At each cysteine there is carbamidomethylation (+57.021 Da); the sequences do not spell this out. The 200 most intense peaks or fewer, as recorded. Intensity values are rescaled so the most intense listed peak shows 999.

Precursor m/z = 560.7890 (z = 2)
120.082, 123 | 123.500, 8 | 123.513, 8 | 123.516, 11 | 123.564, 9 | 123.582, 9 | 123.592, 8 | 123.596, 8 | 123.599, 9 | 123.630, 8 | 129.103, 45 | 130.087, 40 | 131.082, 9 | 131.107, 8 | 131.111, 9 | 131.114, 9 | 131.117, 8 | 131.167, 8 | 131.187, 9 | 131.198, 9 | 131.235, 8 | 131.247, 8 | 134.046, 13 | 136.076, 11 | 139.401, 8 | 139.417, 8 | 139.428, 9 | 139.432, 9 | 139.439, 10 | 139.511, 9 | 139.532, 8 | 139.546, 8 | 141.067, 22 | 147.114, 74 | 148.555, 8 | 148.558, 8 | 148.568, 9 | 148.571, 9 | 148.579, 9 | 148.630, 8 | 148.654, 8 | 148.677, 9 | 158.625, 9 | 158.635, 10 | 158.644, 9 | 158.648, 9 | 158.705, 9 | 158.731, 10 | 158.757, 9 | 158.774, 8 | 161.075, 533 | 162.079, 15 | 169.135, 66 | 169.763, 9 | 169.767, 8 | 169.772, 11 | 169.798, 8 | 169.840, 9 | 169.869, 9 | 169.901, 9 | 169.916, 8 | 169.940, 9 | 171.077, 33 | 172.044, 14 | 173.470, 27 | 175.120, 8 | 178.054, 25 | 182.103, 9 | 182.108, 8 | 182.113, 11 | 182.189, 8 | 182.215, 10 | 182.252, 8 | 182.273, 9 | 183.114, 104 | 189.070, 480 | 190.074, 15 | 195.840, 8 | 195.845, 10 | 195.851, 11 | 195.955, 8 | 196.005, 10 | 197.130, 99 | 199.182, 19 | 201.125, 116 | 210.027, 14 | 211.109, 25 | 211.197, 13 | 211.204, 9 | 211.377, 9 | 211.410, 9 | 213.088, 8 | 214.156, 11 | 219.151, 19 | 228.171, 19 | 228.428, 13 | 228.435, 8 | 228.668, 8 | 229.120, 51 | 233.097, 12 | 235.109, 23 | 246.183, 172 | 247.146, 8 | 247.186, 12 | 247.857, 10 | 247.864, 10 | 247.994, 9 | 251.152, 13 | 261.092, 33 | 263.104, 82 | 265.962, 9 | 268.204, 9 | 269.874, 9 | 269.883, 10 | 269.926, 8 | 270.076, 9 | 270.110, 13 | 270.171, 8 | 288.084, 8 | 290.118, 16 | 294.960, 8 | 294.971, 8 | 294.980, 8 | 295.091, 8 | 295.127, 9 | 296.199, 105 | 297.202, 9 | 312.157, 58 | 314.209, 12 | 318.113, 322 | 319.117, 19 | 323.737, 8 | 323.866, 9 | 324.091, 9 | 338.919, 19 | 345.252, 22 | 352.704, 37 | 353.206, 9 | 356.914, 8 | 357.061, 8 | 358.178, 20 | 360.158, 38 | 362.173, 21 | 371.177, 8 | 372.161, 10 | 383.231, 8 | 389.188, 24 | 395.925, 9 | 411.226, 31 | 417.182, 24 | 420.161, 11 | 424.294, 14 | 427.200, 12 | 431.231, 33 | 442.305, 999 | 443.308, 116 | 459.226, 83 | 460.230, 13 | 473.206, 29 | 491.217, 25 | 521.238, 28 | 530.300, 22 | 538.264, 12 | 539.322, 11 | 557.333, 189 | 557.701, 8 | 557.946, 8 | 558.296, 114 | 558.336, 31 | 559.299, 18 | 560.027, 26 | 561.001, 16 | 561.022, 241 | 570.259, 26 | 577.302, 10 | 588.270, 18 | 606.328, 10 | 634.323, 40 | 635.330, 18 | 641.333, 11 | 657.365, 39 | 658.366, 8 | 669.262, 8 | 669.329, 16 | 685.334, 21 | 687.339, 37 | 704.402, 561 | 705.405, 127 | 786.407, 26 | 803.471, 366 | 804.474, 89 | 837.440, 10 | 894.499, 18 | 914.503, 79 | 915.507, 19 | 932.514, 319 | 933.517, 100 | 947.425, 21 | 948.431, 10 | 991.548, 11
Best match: GMEVFDPVVK [firm]
Share of listed intensity explained: 73%
Bonds covered: 8 of 9
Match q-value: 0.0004
Order taken from the database: G1-M2
Matched peaks: 120.082 -> imm(F); 129.103 -> y_1-H2O+; 130.087 -> y_1-NH3+; 147.114 -> y_1+; 161.075 -> a_2+; 162.079 -> a_2+ M+1; 169.135 -> internal PV-CO; 189.070 -> b_2+; 190.074 -> b_2+ M+1; 197.130 -> internal PV; 201.125 -> internal EV-CO; 211.109 -> internal EV-H2O; 213.088 -> internal DP; 219.151 -> internal VF-CO; 228.171 -> y_2-H2O+; 229.120 -> internal EV; 233.097 -> internal ME-CO; 235.109 -> internal FD-CO; 246.183 -> y_2+; 247.146 -> internal VF; 247.186 -> y_2+ M+1; 261.092 -> internal ME; 263.104 -> internal FD; 290.118 -> a_3+; 296.199 -> internal PVV; 297.202 -> internal PVV M+1; 312.157 -> internal DPV; 318.113 -> b_3+; 319.117 -> b_3+ M+1; 345.252 -> y_3+; 352.704 -> y_6++; 353.206 -> y_6++ M+1; 360.158 -> internal MEV; 362.173 -> internal VFD; 389.188 -> a_4+; 411.226 -> internal DPVV; 417.182 -> b_4+; 424.294 -> y_4-H2O+; 442.305 -> y_4+; 443.308 -> y_4+ M+1; 459.226 -> internal VFDP; 460.230 -> internal VFDP M+1; 491.217 -> internal EVFD; 539.322 -> y_5-H2O+; 557.333 -> y_5+; 704.402 -> y_6+; 705.405 -> y_6+ M+1; 803.471 -> y_7+; 804.474 -> y_7+ M+1; 914.503 -> y_8-H2O+; 915.507 -> y_8-H2O+ M+1; 932.514 -> y_8+; 933.517 -> y_8+ M+1

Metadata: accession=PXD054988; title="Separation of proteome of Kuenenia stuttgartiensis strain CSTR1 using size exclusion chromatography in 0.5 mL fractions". The biological material was derived from Candidatus Kuenenia stuttgartensis. Experimental condition: run type: fraction series; strain: CSTR1; material: cell extract; extract: size exclusion fraction F18 (0.5 mL); fraction: F18. Digestion was done with trypsin. Fragmentation was carried out by HCD, with Orbitrap Fusion as the instrument.